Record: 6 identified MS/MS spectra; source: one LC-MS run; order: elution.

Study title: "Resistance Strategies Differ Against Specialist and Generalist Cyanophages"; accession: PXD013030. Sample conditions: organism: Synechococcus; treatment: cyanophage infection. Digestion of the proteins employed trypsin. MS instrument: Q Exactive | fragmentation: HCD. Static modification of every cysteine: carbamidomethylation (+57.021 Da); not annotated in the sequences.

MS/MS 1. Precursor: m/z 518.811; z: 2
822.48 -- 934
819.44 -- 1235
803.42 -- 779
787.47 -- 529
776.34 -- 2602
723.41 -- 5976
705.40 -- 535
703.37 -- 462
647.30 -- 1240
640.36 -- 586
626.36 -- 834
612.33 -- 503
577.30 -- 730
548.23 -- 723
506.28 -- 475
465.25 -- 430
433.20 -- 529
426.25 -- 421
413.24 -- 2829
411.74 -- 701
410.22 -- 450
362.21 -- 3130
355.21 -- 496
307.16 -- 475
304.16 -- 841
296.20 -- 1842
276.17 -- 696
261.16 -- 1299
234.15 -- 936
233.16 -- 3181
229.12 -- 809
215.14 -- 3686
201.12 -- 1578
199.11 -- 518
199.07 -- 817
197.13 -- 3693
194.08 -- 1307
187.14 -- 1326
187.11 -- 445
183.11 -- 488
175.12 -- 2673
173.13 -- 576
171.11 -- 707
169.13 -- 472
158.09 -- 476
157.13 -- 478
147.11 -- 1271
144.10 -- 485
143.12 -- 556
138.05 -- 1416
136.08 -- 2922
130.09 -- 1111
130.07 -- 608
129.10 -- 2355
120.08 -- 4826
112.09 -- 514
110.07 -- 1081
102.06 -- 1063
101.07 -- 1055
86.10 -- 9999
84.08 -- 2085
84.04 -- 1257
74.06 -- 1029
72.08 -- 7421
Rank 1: LTVPSLAHAK - high, 99%
Modified residues: none | Chemical formula: C47H81N13O13 | Calculated monoisotopic mass: 1035.6077 Da
Peak annotations: {"147.11": "y1", "355.21": "y3", "426.25": "y4", "626.36": "y6", "723.41": "y7", "362.21": "y7++", "822.48": "y8", "411.74": "y8++", "215.14": "b2", "129.10": "y1-H2O", "130.09": "y1-NH3", "201.12": "y2-NH3", "197.13": "b2-H2O", "296.20": "b3-H2O", "187.14": "a2", "506.28": "int. PSLAH", "577.30": "int. PSLAHA", "72.08": "imm(V)", "74.06": "imm(T)", "84.08": "imm(K-NH3)", "86.10": "imm(L/I)", "110.07": "imm(H)"}
Further peaks fit a co-eluting peptide: FLEVDEER (2+), giving y1 175.12, b2 261.16, y2 304.16, y3 433.20, y4 548.23, y5 647.30, y6 776.34

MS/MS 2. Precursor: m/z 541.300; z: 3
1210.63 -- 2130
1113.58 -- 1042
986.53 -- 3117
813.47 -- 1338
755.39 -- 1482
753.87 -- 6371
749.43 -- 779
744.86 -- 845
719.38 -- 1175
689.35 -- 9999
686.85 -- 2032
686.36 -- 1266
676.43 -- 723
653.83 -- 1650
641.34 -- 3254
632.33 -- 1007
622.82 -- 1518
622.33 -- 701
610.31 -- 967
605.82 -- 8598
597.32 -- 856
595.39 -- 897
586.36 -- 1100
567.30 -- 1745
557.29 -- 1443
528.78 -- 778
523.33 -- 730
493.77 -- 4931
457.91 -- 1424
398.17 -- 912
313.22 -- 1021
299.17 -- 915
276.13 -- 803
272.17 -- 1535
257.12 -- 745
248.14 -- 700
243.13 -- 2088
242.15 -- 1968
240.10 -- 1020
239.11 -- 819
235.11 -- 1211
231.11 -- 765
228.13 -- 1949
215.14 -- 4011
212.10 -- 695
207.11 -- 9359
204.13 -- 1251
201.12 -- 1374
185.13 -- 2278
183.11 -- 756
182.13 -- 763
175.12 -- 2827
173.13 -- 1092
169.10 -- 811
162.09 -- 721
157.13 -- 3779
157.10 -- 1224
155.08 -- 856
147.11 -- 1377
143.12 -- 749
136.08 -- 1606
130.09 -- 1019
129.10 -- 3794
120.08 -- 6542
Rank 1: LAGVAPGGADHFLQLR - high, 99%
Modified residues: none | Chemical formula: C73H116N22O20 | Calculated monoisotopic mass: 1620.8736 Da
Peak annotations: {"175.12": "y1", "813.47": "y6", "528.78": "y9++", "1113.58": "y10", "557.29": "y10++", "1210.63": "y11", "605.82": "y11++", "641.34": "y12++", "719.38": "y14++", "185.13": "b2", "242.15": "b3", "632.33": "y12-H2O++", "157.13": "a2", "212.10": "int. PGG", "228.13": "int. AGV", "299.17": "int. AGVA", "398.17": "int. PGGAD", "120.08": "imm(F)"}

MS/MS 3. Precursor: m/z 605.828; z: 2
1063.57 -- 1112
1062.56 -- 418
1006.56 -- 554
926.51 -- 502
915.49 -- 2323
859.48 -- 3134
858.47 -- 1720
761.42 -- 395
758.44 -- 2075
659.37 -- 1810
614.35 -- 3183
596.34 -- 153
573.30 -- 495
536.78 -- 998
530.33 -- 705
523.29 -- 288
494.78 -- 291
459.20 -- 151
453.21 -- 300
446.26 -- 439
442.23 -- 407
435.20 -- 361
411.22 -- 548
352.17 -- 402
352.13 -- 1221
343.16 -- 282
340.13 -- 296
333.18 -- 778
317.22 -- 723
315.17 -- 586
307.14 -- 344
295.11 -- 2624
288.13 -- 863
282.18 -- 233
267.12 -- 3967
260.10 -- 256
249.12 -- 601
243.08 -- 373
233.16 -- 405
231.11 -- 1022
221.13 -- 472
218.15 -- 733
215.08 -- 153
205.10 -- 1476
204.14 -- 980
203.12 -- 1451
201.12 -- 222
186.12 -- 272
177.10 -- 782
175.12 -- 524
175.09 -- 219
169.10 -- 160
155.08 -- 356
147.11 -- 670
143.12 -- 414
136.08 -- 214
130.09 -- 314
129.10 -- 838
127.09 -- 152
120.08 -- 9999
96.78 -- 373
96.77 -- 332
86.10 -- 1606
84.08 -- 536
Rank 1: FGFTVENVVAK - high, 99%
Modified residues: none | Chemical formula: C57H87N13O16 | Calculated monoisotopic mass: 1209.6394 Da
Peak annotations: {"147.11": "y1", "218.15": "y2", "317.22": "y3", "530.33": "y5", "659.37": "y6", "758.44": "y7", "859.48": "y8", "1006.56": "y9", "1063.57": "y10", "205.10": "b2", "352.17": "b3", "453.21": "b4", "129.10": "y1-H2O", "130.09": "y1-NH3", "201.12": "y2-NH3", "494.78": "y9-H2O++", "523.29": "y10-H2O++", "435.20": "b4-H2O", "177.10": "a2", "221.13": "int. FT-CO", "231.11": "int. FT-H2O", "249.12": "int. FT", "343.16": "int. VEN", "442.23": "int. VENV", "84.08": "imm(K-NH3)", "120.08": "imm(F)"}

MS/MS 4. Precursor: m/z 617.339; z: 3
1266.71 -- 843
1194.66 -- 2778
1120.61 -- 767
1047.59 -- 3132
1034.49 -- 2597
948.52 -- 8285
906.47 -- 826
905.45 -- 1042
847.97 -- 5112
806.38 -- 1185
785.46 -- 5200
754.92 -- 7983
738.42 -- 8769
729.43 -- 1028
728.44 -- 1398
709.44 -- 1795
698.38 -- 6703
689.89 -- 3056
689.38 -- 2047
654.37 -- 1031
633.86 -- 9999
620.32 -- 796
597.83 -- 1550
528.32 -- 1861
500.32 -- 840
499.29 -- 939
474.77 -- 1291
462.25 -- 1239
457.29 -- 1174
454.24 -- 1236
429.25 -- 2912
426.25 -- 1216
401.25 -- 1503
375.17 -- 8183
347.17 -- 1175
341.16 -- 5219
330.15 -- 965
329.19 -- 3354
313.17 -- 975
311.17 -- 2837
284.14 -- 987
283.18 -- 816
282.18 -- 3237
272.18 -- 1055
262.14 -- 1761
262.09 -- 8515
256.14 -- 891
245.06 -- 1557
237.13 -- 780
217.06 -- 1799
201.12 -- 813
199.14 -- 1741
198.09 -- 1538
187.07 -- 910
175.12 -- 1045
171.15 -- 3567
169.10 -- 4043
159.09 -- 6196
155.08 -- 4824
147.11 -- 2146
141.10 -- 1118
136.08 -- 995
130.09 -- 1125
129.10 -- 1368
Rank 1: M[Oxidation]NIPAIFVYGGTIKPGR - high, 99%
Modified residues: oxidation on M1 | Chemical formula: C85H136N22O22S | Calculated monoisotopic mass: 1848.9920 Da
Peak annotations: {"175.12": "y1", "329.19": "y3", "457.29": "y4", "728.44": "y7", "785.46": "y8", "948.52": "y9", "474.77": "y9++", "1047.59": "y10", "1194.66": "y11", "597.83": "y11++", "654.37": "y12++", "738.42": "y14++", "262.09": "b2", "375.17": "b3", "198.09": "b2-CH4SO", "245.06": "b2-NH3", "311.17": "b3-CH4SO", "347.17": "a3", "282.18": "int. IPA", "429.25": "int. PAIF", "528.32": "int. PAIFV", "136.08": "imm(Y)"}

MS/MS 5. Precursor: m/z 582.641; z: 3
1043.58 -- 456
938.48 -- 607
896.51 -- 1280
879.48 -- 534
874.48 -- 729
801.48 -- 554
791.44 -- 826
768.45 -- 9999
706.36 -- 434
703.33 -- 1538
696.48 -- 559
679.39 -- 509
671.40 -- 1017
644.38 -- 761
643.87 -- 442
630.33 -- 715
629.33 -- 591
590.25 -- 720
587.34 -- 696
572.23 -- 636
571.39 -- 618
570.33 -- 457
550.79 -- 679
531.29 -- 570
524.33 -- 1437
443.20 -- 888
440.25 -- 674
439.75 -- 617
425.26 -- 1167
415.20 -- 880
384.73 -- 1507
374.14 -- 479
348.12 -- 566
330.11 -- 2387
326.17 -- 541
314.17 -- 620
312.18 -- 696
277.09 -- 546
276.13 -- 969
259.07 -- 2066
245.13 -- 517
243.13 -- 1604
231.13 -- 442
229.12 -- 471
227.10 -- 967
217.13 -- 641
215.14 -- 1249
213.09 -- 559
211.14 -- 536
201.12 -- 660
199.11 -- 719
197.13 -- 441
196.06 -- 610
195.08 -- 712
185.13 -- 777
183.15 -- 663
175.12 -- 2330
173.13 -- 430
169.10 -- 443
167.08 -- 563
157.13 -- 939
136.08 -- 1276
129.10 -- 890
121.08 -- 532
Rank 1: EM[Oxidation]AIELFQPFVIHR - high, 99%
Modified residues: oxidation on M2 | Chemical formula: C81H124N20O21S | Calculated monoisotopic mass: 1744.8971 Da
Peak annotations: {"175.12": "y1", "312.18": "y2", "425.26": "y3", "524.33": "y4", "671.40": "y5", "768.45": "y6", "384.73": "y6++", "896.51": "y7", "1043.58": "y8", "277.09": "b2", "348.12": "b3", "590.25": "b5", "703.33": "b6", "879.48": "y7-NH3", "213.09": "b2-CH4SO", "259.07": "b2-H2O", "330.11": "b3-H2O", "443.20": "b4-H2O", "157.13": "int. AI-CO", "185.13": "int. AI", "215.14": "int. IE-CO", "217.13": "int. PF-CO", "243.13": "int. IE", "245.13": "int. PF", "276.13": "int. FQ", "314.17": "int. AIE"}

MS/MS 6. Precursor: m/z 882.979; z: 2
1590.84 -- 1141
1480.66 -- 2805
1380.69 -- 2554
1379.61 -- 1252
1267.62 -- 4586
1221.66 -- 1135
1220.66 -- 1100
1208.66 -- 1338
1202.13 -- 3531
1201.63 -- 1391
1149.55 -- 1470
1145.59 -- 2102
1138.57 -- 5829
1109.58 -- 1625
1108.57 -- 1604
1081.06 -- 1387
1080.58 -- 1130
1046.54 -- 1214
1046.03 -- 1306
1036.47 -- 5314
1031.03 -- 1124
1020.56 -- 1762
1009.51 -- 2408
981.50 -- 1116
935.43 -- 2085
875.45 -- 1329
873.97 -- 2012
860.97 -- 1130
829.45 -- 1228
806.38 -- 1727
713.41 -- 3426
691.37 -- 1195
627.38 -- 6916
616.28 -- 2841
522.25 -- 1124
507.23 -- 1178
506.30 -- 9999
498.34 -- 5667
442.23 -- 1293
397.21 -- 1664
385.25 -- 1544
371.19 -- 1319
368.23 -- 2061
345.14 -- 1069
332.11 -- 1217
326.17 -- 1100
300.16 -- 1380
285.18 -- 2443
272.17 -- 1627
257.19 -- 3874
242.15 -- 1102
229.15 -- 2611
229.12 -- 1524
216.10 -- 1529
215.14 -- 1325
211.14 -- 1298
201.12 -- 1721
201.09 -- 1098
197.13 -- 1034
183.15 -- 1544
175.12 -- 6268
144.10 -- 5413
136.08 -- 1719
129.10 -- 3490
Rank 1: [Gln->pyro-Glu]-QVETVVDRLDELPIR - fairly high, 90%
Modified residues: cyclisation to pyroglutamate on the N-terminus | Chemical formula: C77H129N21O26 | Calculated monoisotopic mass: 1763.9418 Da
Peak annotations: {"175.12": "y1", "385.25": "y3", "498.34": "y4", "627.38": "y5", "506.30": "y8++", "713.41": "y12++", "1138.57": "b10", "1267.62": "b11", "1380.69": "b12", "1590.84": "b14", "368.23": "y3-NH3", "1109.58": "y9-NH3", "1208.66": "y10-NH3", "522.25": "b5-H2O", "873.97": "p-H2O++"}